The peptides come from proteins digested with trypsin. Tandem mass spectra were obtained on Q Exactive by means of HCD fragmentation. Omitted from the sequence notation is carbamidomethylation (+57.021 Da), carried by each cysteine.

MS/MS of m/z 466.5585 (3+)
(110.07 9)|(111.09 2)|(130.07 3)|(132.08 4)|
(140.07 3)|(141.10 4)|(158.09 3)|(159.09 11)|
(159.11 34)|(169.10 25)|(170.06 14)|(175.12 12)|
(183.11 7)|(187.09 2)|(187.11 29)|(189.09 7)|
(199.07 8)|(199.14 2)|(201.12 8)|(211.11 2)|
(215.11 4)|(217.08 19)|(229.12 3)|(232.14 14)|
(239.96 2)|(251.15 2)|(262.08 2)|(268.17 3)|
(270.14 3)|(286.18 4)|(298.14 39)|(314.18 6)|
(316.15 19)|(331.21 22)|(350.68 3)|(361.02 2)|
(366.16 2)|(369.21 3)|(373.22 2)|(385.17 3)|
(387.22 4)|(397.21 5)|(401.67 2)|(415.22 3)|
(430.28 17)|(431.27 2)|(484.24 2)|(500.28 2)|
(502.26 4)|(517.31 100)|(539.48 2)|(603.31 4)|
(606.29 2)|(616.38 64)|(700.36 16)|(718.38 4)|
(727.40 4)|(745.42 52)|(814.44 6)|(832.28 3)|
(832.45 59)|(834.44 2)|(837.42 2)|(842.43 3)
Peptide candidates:
1) WNM[+15.9949]LHPTETPR, 0.90
Modifications: oxidation on M3; Chemical formula: C61H92N18O18S; Precursor error: -1.5 ppm; Bond coverage: 7 of 10; Residues the ladder does not order: N2-L4, T9-P10
Explained peaks: y(1) +R at 175.12 | y(3) +TP at 373.22 | y(4) +E at 502.26 | y(5) +T at 603.31 | y(6) +P at 700.36 | y(6)^2+ at 350.68 | y(7) +H at 837.42 | y(10)^2+ +NM[+15.9949]L at 606.29 | y(1)-NH3 at 158.09 | imm(H) at 110.07 | imm(W) at 159.09